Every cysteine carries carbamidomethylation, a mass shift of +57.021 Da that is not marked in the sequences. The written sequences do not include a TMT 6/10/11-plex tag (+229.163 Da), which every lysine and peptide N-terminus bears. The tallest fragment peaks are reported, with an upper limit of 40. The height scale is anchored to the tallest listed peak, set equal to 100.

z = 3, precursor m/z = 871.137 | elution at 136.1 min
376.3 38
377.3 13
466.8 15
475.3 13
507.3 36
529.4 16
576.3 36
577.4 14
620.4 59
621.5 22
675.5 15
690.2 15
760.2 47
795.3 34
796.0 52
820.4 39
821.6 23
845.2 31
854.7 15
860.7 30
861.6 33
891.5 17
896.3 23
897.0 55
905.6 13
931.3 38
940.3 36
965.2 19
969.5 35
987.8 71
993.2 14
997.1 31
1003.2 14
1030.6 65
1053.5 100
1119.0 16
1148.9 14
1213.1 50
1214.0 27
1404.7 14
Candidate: KDDDGELSAEAMASILMK (confidence 0.99)
PTMs: only the fixed ones; Protein: U4/U6.U5 tri-snRNP-associated protein 3 (PAPYR_9561, A0ABQ8UAN6); Protein positions: 166-183; Observed mass: 2610.389 Da; Order not shown by the fragments: K1-D4, G5-E10
Fragment assignments: 376.3 y_1, 377.3 y_1 isotope, 466.8 b_4^2+, 507.3 y_2, 620.4 y_3, 621.5 y_3 isotope, 760.2 b_10^2+, 795.3 b_11^2+, 820.4 y_5, 860.7 b_12^2+, 891.5 y_6, 896.3 b_13^2+, 940.3 b_14^2+, 1053.5 b_16^2+, 1119.0 b_17^2+

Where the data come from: The sample comes from Paratrimastix pyriformis. Sample details: material: cells; tmt channels: differential centrifugation subcellular fractions (LOPIT). Digestion: trypsin. Fragmentation: CID; instrument: Orbitrap Fusion. Expect fragment mass errors of up to 0.5 m/z.